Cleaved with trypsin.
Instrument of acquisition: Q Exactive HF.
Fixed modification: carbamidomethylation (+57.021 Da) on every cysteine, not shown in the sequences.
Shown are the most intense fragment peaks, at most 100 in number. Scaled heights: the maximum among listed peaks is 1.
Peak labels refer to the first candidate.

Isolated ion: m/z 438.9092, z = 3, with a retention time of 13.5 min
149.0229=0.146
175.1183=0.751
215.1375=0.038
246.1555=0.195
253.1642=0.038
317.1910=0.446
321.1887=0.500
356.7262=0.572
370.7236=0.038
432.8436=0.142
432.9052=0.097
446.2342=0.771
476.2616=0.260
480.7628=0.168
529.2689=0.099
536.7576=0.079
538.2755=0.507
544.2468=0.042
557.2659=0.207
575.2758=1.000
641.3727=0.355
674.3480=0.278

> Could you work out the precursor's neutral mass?
From (m/z − 1.00728) × 3 we get 1313.706 Da.

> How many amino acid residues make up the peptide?
Peptide length = 11 residues.

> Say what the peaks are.
175.1183 y1
246.1555 y2
317.1910 y3
446.2342 y4
575.2758 y5
674.3480 y6
641.3727 b5
321.1887 b5^2
370.7236 b6^2
557.2659 y5-H2O
253.1642 b2-NH3
432.9052 p-H2O^3

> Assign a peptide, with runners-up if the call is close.
IRKQDVEEAAR (confidence 99%)